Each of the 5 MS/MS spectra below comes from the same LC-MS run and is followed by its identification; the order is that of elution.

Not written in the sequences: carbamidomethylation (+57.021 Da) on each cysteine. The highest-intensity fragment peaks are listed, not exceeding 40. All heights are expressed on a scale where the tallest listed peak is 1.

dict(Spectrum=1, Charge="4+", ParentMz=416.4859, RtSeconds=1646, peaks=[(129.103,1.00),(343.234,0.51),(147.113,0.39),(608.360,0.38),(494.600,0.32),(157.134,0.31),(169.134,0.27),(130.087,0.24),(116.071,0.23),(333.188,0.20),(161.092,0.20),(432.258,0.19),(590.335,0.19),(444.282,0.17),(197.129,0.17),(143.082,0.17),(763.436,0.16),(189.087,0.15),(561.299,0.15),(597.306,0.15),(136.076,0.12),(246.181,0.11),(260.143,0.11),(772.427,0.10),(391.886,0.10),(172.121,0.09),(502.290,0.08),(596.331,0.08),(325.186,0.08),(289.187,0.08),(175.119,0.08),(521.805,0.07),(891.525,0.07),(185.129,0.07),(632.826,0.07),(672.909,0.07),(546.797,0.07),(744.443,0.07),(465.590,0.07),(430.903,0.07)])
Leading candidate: SVDWRKKGYVTPVK (confidence 90%)
Elemental formula: C77H123N21O20
Precursor mass error: -6.5 ppm
Explained peaks:
| m/z | ion |
|---|---|
| 129.103 | y1-H2O |
| 343.234 | y3 |
| 147.113 | y1 |
| 130.087 | y1-NH3 |
| 444.282 | y4 |
| 763.436 | y7 |
| 136.076 | Y immonium |
| 246.181 | y2 |
| 172.121 | y3^2 |
| 891.525 | y8 |

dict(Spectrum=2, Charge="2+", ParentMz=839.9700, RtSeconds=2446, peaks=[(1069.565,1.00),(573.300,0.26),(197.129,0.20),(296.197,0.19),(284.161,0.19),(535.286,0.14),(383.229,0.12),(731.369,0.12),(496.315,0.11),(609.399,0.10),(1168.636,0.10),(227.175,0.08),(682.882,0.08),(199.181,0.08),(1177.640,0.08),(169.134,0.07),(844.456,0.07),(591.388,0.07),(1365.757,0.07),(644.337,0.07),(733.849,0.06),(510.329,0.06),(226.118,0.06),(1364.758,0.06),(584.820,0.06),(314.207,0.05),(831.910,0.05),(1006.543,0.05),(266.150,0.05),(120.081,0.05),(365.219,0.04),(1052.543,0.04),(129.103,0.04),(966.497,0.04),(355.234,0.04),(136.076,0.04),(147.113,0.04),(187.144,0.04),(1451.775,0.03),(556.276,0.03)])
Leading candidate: LLSPVVPQISAPQSNK isolated at M+1 (confidence 90%)
Elemental formula: C75H128N20O23
Explained peaks:
| m/z | ion |
|---|---|
| 1069.565 | y10 |
| 573.300 | y5 |
| 197.129 | internal-PV |
| 296.197 | b3-H2O |
| 284.161 | internal-SPV |
| 535.286 | y10^2 |
| 383.229 | internal-SPVV |
| 731.369 | y7 |
| 609.399 | b6 |
| 1168.636 | y11 |
| 227.175 | b2 |
| 682.882 | y13^2 |
| 199.181 | a2 |
| 169.134 | internal-PV-CO |
| 844.456 | y8 |
| 591.388 | b6-H2O |
| 1365.757 | y13 isotope |
| 644.337 | y6 |
| 510.329 | b5 |
| 226.118 | internal-PQ |
| 1364.758 | y13 |
| 584.820 | y11^2 |
| 314.207 | b3 |
| 266.150 | internal-SPV-H2O |
| 1052.543 | y10-NH3 |
| 129.103 | y1-H2O |
| 147.113 | y1 |
| 1451.775 | y14 |
| 556.276 | y5-NH3 |

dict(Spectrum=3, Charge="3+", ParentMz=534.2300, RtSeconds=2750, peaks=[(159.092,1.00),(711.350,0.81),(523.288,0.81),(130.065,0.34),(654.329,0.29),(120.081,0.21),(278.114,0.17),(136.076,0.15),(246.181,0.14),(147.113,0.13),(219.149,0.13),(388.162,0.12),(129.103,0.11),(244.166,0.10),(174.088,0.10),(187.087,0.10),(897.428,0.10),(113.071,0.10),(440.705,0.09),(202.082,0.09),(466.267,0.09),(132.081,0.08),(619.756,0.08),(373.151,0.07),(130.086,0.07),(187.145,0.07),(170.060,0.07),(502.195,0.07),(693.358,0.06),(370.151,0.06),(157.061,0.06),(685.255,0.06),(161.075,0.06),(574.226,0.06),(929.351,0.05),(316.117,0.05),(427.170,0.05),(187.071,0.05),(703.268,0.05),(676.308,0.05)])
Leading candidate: NSWGEEWGMGGYVK isolated at M+1 (confidence 90%)
Elemental formula: C72H98N18O22S
Explained peaks:
| m/z | ion |
|---|---|
| 159.092 | W immonium |
| 711.350 | y7 |
| 523.288 | y5 |
| 654.329 | y6 |
| 278.114 | internal-GGY |
| 136.076 | Y immonium |
| 246.181 | y2 |
| 147.113 | y1 |
| 388.162 | b3 |
| 129.103 | y1-H2O |
| 174.088 | a2 |
| 897.428 | y8 |
| 440.705 | y8-NH3^2 |
| 202.082 | b2 |
| 466.267 | y4 |
| 373.151 | internal-WGE |
| 130.086 | y1-NH3 |
| 502.195 | internal-WGEE |
| 370.151 | b3-H2O |
| 685.255 | b6-H2O |
| 574.226 | b5 |
| 929.351 | b8-NH3 |
| 427.170 | b4-H2O |
| 187.071 | internal-GE |
| 703.268 | b6 |

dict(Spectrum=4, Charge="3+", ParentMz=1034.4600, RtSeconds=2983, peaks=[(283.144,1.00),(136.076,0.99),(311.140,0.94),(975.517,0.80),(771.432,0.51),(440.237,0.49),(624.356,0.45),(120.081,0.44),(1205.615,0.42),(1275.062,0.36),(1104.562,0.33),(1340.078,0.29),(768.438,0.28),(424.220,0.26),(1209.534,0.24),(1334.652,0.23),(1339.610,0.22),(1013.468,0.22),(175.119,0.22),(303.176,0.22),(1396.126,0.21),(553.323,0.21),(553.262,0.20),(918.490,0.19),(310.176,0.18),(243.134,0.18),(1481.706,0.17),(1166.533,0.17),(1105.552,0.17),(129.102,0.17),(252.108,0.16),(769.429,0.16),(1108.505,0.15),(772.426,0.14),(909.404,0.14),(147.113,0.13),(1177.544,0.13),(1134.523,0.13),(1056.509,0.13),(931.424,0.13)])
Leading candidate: YFLEMSDTKDM[Oxidation]NEFETEGFFALHQR (confidence 99%)
Elemental formula: C138H197N33O45S2
Precursor mass error: -0.0 ppm
Explained peaks:
| m/z | ion |
|---|---|
| 283.144 | a2 |
| 136.076 | Y immonium |
| 311.140 | b2 |
| 975.517 | y8 |
| 771.432 | y6 |
| 440.237 | y3 |
| 624.356 | y5 |
| 120.081 | F immonium |
| 1205.615 | y10 |
| 1275.062 | y21^2 |
| 1104.562 | y9 |
| 424.220 | b3 |
| 1209.534 | y20^2 |
| 1334.652 | y11 |
| 175.119 | y1 |
| 303.176 | y2 |
| 1396.126 | y23^2 |
| 553.323 | y4 |
| 553.262 | b4 |
| 918.490 | y7 |
| 243.134 | internal-LE |
| 1481.706 | y12 |
| 1108.505 | y18^2 |
| 1177.544 | y20-CH4SO^2 |

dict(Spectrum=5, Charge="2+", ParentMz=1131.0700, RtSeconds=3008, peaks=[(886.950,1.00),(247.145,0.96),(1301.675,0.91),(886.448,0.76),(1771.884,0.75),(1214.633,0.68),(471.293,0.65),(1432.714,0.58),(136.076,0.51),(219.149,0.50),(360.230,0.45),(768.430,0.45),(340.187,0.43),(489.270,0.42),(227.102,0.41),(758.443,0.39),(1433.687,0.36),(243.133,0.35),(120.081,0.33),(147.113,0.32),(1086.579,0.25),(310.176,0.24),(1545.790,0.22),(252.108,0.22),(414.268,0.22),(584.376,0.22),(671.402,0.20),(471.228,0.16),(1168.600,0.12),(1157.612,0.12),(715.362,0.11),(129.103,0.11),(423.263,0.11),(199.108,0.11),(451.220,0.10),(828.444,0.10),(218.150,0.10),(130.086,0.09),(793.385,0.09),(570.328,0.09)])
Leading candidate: FVLEPELMSGANDVSSLGPVAK isolated at M+1 (confidence 90%)
Elemental formula: C100H162N24O33S
Explained peaks:
| m/z | ion |
|---|---|
| 886.950 | y18^2 isotope |
| 247.145 | b2 |
| 1301.675 | y14 |
| 886.448 | y18^2 |
| 1771.884 | y18 |
| 1214.633 | y13 |
| 471.293 | y5 |
| 1432.714 | y15 |
| 219.149 | a2 |
| 360.230 | b3 |
| 340.187 | internal-LEP |
| 489.270 | b4 |
| 227.102 | internal-EP |
| 758.443 | y8 |
| 243.133 | internal-LE |
| 120.081 | F immonium |
| 147.113 | y1 |
| 1086.579 | y11 |
| 1545.790 | y16 |
| 414.268 | y4 |
| 584.376 | y6 |
| 671.402 | y7 |
| 471.228 | internal-PELM |
| 1157.612 | y12 |
| 715.362 | b6 |
| 129.103 | y1-H2O |
| 199.108 | internal-EP-CO |
| 828.444 | b7 |
| 218.150 | y2 |
| 130.086 | y1-NH3 |

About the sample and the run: The analysed material came from Homo sapiens. Protease for the digest: trypsin. Fragmented using HCD.